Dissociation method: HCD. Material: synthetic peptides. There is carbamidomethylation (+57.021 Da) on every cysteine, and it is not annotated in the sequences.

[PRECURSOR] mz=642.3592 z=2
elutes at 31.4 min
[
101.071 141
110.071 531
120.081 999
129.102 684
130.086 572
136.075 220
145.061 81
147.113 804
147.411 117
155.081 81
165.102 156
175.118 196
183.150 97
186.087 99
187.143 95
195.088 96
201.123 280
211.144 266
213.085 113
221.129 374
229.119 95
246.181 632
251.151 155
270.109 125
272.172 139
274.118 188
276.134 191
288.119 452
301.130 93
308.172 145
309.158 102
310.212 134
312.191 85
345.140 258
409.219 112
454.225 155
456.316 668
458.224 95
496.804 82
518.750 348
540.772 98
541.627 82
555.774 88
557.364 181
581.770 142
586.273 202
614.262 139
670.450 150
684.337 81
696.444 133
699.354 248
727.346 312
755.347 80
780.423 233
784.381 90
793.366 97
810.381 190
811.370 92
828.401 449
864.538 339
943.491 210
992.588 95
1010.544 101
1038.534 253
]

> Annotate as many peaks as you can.
147.113: y1; 246.181: y2; 456.316: y4; 557.364: y5; 670.450: y6; 864.538: y8; 992.588: y9; 496.804: y9 2+; 145.061: b2; 614.262: b6; 727.346: b7; 828.401: b8; 1038.534: b10; 129.102: y1-H2O; 130.086: y1-NH3; 274.118: b3-H2O; 810.381: b8-H2O; 811.370: b8-NH3; 454.225: b9-H2O 2+; 586.273: a6; 699.354: a7; 1010.544: a10; 183.150: int PL-CO; 186.087: int QG; 195.088: int GH; 211.144: int PL; 251.151: int HL; 276.134: int FQ; 308.172: int GHL; 310.212: int PLV; 312.191: int LTP; 409.219: int GHLT; 101.071: Q immonium; 110.071: H immonium; 120.081: F immonium

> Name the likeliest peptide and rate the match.
GSFQGHLTPLVK
Posterior probability: 0.99
Could also be: none

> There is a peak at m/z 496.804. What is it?
The signal at m/z 496.804 is annotated y9 2+: the last 9 residues (QGHLTPLVK), charge 2+.

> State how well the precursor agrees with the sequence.
Theory gives m/z 642.3590; the error is then +0.4 ppm.